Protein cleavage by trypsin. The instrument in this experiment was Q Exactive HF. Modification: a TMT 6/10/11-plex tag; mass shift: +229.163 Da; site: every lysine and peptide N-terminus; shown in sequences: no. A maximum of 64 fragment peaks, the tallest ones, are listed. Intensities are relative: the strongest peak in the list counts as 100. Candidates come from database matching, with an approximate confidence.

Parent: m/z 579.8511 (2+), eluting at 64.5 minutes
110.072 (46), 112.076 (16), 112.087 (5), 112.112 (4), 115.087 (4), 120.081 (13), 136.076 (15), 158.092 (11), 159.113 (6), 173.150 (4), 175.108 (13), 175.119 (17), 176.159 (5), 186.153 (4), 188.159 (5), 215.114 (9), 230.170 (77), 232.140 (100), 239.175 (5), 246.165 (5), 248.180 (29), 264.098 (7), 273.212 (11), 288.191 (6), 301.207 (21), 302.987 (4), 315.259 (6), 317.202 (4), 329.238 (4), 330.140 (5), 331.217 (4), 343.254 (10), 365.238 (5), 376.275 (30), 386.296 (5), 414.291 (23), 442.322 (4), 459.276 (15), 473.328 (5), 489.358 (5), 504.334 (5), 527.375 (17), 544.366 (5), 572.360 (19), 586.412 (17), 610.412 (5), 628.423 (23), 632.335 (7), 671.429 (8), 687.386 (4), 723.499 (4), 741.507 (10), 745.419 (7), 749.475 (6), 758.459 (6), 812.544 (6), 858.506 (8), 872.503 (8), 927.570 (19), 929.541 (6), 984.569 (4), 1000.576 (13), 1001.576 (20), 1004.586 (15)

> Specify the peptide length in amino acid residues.
9 residues.

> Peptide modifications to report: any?
No, there is none to report.

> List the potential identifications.
ALLTLADGR
ID confidence: 0.99

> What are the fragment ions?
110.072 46 unknown
112.076 16 unknown
112.087 5 R-17 immonium
112.112 4 unknown
115.087 4 unknown
120.081 13 unknown
136.076 15 unknown
158.092 11 y1-17
159.113 6 unknown
173.150 4 unknown
175.108 13 unknown
175.119 17 y1
176.159 5 unknown
186.153 4 unknown
188.159 5 unknown
215.114 9 y2-17
230.170 77 tag ion
232.140 100 y2
239.175 5 unknown
246.165 5 unknown
248.180 29 unknown
264.098 7 unknown
273.212 11 a1
288.191 6 unknown
301.207 21 b1
302.987 4 unknown
315.259 6 unknown
317.202 4 unknown
329.238 4 unknown
330.140 5 y3-17
331.217 4 unknown
343.254 10 unknown
365.238 5 unknown
376.275 30 unknown
386.296 5 a2
414.291 23 b2
442.322 4 unknown
459.276 15 unknown
473.328 5 unknown
489.358 5 unknown
504.334 5 unknown
527.375 17 b3
544.366 5 unknown
572.360 19 unknown
586.412 17 unknown
610.412 5 b4-18
628.423 23 b4
632.335 7 y6
671.429 8 unknown
687.386 4 unknown
723.499 4 b5-18
741.507 10 b5
745.419 7 y7
749.475 6 unknown
758.459 6 unknown
812.544 6 b6
858.506 8 y8
872.503 8 unknown
927.570 19 b7
929.541 6 unknown
984.569 4 unknown
1000.576 13 unknown
1001.576 20 unknown
1004.586 15 unknown

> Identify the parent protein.
Annexin (ANXA3, A0A9L0RNG0), residues 155 to 163 (other genes whose proteins hold it: 1).

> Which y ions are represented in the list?
y1, y2, y6, y7 and y8.

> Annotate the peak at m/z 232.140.
m/z 232.140 is identified as y2, representing the last 2 residues (GR), charge 1+.